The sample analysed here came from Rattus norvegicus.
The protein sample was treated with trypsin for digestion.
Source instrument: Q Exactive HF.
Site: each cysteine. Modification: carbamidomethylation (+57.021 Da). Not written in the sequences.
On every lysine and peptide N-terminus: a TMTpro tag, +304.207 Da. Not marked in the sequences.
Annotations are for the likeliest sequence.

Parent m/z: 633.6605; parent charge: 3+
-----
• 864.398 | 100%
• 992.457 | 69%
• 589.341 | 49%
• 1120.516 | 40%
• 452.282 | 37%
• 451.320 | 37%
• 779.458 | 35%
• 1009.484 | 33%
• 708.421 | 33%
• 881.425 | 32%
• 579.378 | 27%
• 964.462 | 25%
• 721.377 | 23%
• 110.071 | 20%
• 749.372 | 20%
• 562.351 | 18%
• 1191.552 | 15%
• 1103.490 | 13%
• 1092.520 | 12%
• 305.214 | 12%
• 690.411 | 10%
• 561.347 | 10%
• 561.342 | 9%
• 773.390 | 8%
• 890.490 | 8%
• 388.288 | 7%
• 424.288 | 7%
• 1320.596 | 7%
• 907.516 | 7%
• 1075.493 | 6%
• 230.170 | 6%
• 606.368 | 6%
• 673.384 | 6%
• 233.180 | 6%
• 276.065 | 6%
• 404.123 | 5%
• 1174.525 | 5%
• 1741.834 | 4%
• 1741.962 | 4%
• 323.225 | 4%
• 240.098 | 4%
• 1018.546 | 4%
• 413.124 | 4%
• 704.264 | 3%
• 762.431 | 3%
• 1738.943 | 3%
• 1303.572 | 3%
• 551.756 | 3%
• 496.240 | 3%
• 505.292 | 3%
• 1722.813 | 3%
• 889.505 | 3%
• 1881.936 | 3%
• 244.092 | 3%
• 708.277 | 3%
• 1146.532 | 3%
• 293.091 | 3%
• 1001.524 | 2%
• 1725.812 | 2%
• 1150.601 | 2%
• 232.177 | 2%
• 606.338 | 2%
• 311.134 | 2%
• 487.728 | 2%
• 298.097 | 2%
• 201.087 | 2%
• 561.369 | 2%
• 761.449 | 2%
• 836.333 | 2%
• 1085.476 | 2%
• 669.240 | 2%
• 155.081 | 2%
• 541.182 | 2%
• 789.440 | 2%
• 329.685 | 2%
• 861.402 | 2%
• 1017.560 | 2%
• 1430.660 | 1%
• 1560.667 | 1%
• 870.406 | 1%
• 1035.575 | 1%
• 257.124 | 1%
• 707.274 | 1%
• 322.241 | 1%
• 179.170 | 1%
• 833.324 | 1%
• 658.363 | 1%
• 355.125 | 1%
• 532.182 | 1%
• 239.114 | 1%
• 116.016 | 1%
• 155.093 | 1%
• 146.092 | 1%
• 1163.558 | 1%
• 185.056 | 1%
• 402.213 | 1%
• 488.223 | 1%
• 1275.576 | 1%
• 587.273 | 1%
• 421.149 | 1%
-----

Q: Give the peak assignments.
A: y1 (451.320) | y2 (579.378) | y3 (708.421) | y4 (779.458) | y5 (907.516) | y6 (1035.575) | y7 (1150.601) | b1 (452.282) | b2 (589.341) | b3 (749.372) | b4 (864.398) | b5 (992.457) | b6 (1120.516) | b7 (1191.552) | b8 (1320.596) | y2-H2O (561.369) | y2-NH3 (562.351) | y3-H2O (690.411) | y4-H2O (761.449) | y4-NH3 (762.431) | y5-H2O (889.505) | y5-NH3 (890.490) | y6-H2O (1017.560) | y6-NH3 (1018.546) | b5-H2O(2+) (487.728) | b5-NH3(2+) (488.223) | b6-NH3 (1103.490) | b6-H2O(2+) (551.756) | b7-NH3 (1174.525) | b7-H2O(2+) (587.273) | b8-NH3 (1303.572) | a1 (424.288) | a2 (561.347) | a3 (721.377) | a5 (964.462) | a6 (1092.520) | a7 (1163.558) | internal-AE (201.087) | internal-DQ (244.092) | internal-QQ (257.124) | internal-CD (276.065) | internal-HC (298.097) | internal-CDQ (404.123) | internal-HCD (413.124) | internal-CDQQ (532.182) | internal-HCDQ (541.182) | imm H (110.071) | whole tag (305.214)

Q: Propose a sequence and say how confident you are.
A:
1. FHCDQQAEQK (very high)

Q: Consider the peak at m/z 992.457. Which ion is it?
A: That peak, m/z 992.457, is b5: the first 5 residues (FHCDQ), charge 1+.

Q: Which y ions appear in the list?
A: y1, y2, y3, y4, y5, y6 and y7.